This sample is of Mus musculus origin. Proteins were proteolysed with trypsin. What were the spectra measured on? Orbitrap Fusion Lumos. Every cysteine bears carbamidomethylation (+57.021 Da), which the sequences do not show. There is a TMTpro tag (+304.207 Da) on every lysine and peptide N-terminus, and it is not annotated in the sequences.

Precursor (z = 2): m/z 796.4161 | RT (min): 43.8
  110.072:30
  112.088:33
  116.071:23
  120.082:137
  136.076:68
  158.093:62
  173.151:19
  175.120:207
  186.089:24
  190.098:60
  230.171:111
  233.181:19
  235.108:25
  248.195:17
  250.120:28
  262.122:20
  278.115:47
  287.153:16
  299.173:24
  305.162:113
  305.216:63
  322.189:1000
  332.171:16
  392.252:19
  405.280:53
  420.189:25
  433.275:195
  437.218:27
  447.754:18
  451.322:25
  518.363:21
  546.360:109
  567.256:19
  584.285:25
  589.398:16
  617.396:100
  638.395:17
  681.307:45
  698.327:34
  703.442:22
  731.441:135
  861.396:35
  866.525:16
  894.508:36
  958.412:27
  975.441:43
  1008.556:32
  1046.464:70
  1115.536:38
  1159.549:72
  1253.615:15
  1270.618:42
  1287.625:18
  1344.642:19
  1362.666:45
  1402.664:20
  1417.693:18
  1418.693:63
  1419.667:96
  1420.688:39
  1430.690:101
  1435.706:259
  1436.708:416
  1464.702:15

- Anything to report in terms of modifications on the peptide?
  No, none to report.

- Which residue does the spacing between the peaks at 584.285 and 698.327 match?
  Difference 114.042, in line with asparagine (N) (residue mass 114.043).

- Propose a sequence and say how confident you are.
  QLANYNFDFR - secure, 99%

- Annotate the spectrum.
  immonium R-NH3 112.088, immonium F 120.082, immonium Y 136.076, y1-NH3 158.093, y1 175.120, internal AN 186.089, internal NY-CO 250.120, internal NF 262.122, internal NY 278.115, internal LAN 299.173, y2-NH3 305.162, whole tag 305.216, y2 322.189, a1 405.280, y3-NH3 420.189, b1 433.275, y3 437.218, a2 518.363, b2 546.360, y4-NH3 567.256, y4 584.285, a3 589.398, b3 617.396, y5-NH3 681.307, y5 698.327, a4 703.442, b4 731.441, y6 861.396, b5 894.508, y7-NH3 958.412, y7 975.441, b6 1008.556, y8 1046.464, y9 1159.549, b8-NH3 1253.615, b9 1417.693

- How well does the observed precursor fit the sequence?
  theoretical_mz=796.4130; error=+3.8 ppm.

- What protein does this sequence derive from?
  Phosphatidylserine lipase ABHD16A (Abhd16a, Q9Z1Q2), residues 145 to 154.

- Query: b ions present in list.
  b1, b2, b3, b4, b5, b6 and b9.

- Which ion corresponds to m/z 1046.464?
  Assignment for m/z 1046.464: y8, i.e. the last 8 residues (ANYNFDFR), charge 1+.